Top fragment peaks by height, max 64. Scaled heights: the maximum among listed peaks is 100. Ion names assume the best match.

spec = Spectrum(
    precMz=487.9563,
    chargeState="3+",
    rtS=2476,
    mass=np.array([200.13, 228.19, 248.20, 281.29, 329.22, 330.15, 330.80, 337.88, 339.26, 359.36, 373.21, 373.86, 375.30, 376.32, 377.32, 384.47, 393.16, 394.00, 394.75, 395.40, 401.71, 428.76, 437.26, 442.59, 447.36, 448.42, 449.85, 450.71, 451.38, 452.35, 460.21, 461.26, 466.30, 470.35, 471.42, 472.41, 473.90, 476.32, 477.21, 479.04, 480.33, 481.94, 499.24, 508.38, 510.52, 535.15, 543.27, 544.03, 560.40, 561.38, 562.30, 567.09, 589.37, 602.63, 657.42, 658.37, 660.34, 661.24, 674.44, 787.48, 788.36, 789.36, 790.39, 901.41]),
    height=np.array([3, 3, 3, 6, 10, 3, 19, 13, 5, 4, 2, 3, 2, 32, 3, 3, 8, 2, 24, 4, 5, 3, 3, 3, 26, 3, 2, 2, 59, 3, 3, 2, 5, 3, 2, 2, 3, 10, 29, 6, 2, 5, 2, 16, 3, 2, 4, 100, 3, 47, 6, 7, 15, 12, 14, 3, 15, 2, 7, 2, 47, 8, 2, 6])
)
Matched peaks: 376.32 (y1), 447.36 (y2), 561.38 (y3), 674.44 (y4), 337.88 (y4++), 437.26 (y6++), 476.32 (b2), 589.37 (b3), 660.34 (b4), 330.80 (b4++), 788.36 (b5), 394.75 (b5++), 451.38 (b6++), 508.38 (b7++), 544.03 (b8++), 657.42 (y4-NH3), 377.32 (y1 13C), 448.42 (y2 13C), 562.30 (y3 13C), 658.37 (y4-NH3 13C), 661.24 (b4 13C), 789.36 (b5 13C)
Peptide matches:
1) [+229.1629]-DMLAQLNAK[+229.1629] | very strong
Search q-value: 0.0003 | Neutral mass: 1460.847 Da

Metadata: The biological source of the sample is Mus musculus. The sample was digested using trypsin. Spectra were recorded on LTQ Orbitrap Velos using CID fragmentation. Fragment masses are of low resolution, good to about 0.5 m/z.